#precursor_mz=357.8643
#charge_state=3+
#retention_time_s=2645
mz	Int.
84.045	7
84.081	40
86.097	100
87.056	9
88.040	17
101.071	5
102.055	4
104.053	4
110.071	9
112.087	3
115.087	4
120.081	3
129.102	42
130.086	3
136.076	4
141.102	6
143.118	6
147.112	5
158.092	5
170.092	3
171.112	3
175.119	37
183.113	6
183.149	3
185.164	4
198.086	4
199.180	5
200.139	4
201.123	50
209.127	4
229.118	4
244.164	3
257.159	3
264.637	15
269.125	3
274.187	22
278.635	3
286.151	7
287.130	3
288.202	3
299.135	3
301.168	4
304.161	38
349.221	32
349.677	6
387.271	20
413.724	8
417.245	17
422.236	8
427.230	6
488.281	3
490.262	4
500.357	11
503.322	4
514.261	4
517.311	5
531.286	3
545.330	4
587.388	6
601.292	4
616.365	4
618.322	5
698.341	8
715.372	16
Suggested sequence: DLKPSNIER (almost certain)
Modifications: none
Precursor mass error: -0.9 ppm
Share of listed intensity explained: 60%
Order not shown by the fragments: D1-L2
Labelled peaks:
84.045,Imm-E-18
84.081,Imm-K-17
86.097,Imm-L/I
87.056,Imm-N
88.040,a1
102.055,Imm-E
112.087,Imm-R-17
158.092,y1-17
175.119,y1
201.123,a2
209.127,y3^2
229.118,b2
286.151,y2-18
299.135,int(PSN)
304.161,y2
349.677,y6-17^2
413.724,y7-17^2
417.245,y3
422.236,y7^2
427.230,int(KPSN)
514.261,y4-17
531.286,y4
601.292,y5-17
618.322,y5
698.341,y6-17
715.372,y6

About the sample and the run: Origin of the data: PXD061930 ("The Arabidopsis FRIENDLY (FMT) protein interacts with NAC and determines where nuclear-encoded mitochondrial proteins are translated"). This sample is of Arabidopsis thaliana origin. The sample: material: seedlings; time: 8 days growth, 6 h biotin labelling; medium: liquid medium; extract: streptavidin-purified biotinylated proteins, on-bead trypsin digest. Enzyme used for proteolysis: trypsin. Instrument | Q Exactive Plus.